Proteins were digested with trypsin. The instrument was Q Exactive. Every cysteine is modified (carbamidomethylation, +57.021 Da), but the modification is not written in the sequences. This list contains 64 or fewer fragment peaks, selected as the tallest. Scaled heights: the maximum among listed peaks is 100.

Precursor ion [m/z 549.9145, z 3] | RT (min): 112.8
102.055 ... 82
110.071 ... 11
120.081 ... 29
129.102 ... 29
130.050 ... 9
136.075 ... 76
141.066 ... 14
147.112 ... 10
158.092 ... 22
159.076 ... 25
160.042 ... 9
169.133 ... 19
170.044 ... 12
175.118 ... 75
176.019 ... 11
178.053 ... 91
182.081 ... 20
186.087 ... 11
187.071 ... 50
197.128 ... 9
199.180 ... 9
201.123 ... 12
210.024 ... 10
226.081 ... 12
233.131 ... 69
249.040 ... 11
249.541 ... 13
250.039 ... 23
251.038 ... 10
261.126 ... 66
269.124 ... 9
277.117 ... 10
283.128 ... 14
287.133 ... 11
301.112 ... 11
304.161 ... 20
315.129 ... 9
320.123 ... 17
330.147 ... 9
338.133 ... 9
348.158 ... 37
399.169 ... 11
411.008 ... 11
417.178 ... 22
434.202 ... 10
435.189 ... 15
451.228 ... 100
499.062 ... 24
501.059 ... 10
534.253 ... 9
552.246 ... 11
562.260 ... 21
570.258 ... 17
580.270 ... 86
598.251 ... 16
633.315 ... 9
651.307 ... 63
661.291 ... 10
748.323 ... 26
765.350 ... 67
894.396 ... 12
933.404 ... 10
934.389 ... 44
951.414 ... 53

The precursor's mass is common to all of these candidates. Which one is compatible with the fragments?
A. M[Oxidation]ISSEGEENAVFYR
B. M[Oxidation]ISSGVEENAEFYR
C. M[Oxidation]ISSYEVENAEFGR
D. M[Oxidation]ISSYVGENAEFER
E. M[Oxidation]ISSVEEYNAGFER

It's D: M[Oxidation]ISSYVGENAEFER. Matched b and y ions: 4 for A, 4 for B, 5 for C, 12 for D and 7 for E.

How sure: near certain
Annotation:
- y1, 175.12
- y2, 304.16
- y3, 451.23
- y4, 580.27
- y5, 651.31
- y6, 765.35
- y7, 894.40
- y8, 951.41
- b2, 261.13
- b3, 348.16
- b4, 435.19
- b5, 598.25
- y1-NH3, 158.09
- y2-NH3, 287.13
- y3-NH3, 434.20
- y4-H2O, 562.26
- y6-NH3, 748.32
- y8-H2O, 933.40
- y8-NH3, 934.39
- b2-CH4SO, 197.13
- b3-H2O, 330.15
- b4-H2O, 417.18
- b5-CH4SO, 534.25
- a2, 233.13
- a5, 570.26
- internal-GE-CO, 159.08
- internal-NA, 186.09
- internal-GE, 187.07
- internal-IS, 201.12
- internal-EF, 277.12
- internal-GEN, 301.11
- internal-ENA, 315.13
- internal-SSY-H2O, 320.12
- internal-SSY, 338.13
- imm(E), 102.06
- imm(F), 120.08
- imm(Y), 136.08